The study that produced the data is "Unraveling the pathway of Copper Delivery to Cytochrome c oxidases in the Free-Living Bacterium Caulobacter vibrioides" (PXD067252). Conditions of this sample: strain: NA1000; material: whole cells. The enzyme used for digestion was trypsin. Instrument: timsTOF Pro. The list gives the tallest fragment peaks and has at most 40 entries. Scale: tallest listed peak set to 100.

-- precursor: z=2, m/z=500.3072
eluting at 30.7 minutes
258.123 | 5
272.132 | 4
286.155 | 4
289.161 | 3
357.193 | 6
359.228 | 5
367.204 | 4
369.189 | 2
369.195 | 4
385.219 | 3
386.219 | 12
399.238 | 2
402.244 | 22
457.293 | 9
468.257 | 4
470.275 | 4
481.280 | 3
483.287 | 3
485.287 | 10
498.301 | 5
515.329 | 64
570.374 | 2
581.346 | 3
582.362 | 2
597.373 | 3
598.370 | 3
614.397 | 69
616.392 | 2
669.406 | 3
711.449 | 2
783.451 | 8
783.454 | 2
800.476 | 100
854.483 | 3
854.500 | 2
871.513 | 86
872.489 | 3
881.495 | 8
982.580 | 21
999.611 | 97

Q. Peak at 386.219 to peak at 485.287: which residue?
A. Observed 99.068, residue mass 99.068, matched to valine (V).

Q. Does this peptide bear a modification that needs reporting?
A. No.

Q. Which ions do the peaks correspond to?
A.
int. AW: 258.123
y2-NH3: 272.132
int. WV: 286.155
y2: 289.161
int. AWV: 357.193
b3-NH3: 369.195
y3-NH3: 385.219
b3: 386.219
int. WVL: 399.238
y3: 402.244
a4: 457.293
b4-NH3: 468.257
int. AWVL: 470.275
b4: 485.287
y4-NH3: 498.301
y4: 515.329
a5: 570.374
b5-NH3: 581.346
y5-NH3: 597.373
b5: 598.370
y5: 614.397
b6: 711.449
y6-NH3: 783.451
y6: 800.476
y7-NH3: 854.483
y7: 871.513
precursor: 999.611

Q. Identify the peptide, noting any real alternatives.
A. KAWVLLNR
Est. probability: 99%

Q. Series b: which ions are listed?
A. b3, b4, b5 and b6.

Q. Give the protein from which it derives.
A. TonB-dependent outer membrane receptor ChvT (chvT, A0A0H3CCA6), residues 239 to 246.

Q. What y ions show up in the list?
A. y2, y3, y4, y5, y6 and y7.

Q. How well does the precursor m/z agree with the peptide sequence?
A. The theoretical m/z is 500.3085, which gives an error of -2.7 ppm.